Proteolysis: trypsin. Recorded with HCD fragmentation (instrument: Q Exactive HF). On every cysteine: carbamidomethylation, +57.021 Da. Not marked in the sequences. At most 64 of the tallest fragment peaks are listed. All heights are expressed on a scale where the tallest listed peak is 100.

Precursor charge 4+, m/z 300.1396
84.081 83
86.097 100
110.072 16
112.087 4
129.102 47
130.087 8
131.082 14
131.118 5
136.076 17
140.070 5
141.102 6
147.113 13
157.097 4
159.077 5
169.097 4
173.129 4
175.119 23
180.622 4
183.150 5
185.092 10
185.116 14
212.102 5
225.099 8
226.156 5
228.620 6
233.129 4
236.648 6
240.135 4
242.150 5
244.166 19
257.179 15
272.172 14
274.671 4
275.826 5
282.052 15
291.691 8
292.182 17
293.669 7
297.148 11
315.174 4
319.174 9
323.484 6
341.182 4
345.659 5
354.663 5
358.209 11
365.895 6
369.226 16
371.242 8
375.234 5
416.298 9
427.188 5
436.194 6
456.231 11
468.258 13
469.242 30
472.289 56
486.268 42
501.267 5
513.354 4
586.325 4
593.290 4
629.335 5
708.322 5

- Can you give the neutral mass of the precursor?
  From (m/z − 1.00728) × 4 we get 1196.529 Da.

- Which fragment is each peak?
  110.07 Imm-H
112.09 Imm-R-NH3
131.08 a2
136.08 Imm-Y
159.08 b2
175.12 y1
212.10 b3-H2O
228.62 y4 2+
297.15 y5 2+
319.17 y3
323.48 y8 3+
345.66 y6-H2O 2+
354.66 y6 2+
427.19 y7-H2O 2+
436.19 y7 2+
456.23 y4
593.29 y5
708.32 y6

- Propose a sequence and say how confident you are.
  1. ASAPYN[Deamidated]HHGSR, almost certain

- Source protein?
  Cleavage and polyadenylation specificity factor subunit 7 (CPSF7, Q8N684), residues 313 to 323.